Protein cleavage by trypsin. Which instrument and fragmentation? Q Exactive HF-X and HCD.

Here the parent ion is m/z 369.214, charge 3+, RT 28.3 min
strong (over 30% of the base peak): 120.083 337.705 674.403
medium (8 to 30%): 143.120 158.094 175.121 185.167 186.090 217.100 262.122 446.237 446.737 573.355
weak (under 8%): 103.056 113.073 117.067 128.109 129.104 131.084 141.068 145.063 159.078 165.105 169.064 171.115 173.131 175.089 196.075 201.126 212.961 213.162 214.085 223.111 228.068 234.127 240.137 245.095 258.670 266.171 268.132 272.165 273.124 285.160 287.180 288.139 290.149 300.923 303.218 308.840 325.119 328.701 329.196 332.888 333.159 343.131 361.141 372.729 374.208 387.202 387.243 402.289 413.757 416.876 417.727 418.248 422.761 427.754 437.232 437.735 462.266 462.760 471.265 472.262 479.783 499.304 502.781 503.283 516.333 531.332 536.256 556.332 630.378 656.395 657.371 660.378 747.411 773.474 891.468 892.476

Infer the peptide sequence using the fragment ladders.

The precursor m/z of 369.214 at charge 3+ translates to a neutral mass of 1104.620 Da.

With water plus a proton (19.018) as the starting point, the y ladder from the C-terminus reads:
y1 175.121: +156.103 = R
y2 303.218: +128.097 = K
y3 402.289: +99.071 = V
y4 516.333: +114.044 = N
y5 573.355: +57.022 = G
y6 674.403: +101.048 = T
y7 773.474: +99.071 = V
Taking the last y ion from MH+ leaves 332.15 = a gap of unknown composition

For the b series, read from the N-terminus and start from a proton (1.007):
b2 262.122: +261.115 = a gap that fits F + N (order open)
b3 333.159: +71.037 = A

Reading, N- to C-terminus: [261.115 Da]AVTGNVKR (unresolved stretches are given as masses).

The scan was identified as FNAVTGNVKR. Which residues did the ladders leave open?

FN weighs 261.111, for the gap of 261.115.
The peptide's calculated mass is 1104.604 Da.

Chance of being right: 99%
Matched peaks:
175.12 → y1
303.22 → y2
402.29 → y3
516.33 → y4
258.67 → y4(2+)
573.36 → y5
287.18 → y5(2+)
674.40 → y6
337.71 → y6(2+)
773.47 → y7
387.24 → y7(2+)
422.76 → y8(2+)
479.78 → y9(2+)
262.12 → b2
333.16 → b3
158.09 → y1-17
499.30 → y4-17
556.33 → y5-17
656.40 → y6-18
657.37 → y6-17
328.70 → y6-18(2+)
329.20 → y6-17(2+)
413.76 → y8-18(2+)
471.27 → y9-17(2+)
245.10 → b2-17
234.13 → a2
131.08 → internal-TG-28
141.07 → internal-TG-18
143.12 → internal-AV-28
159.08 → internal-TG
171.12 → internal-AV
173.13 → internal-VT-28
186.09 → internal-NA
201.13 → internal-VT
272.17 → internal-AVT
273.12 → internal-TGN
285.16 → internal-NAV
120.08 → Imm-F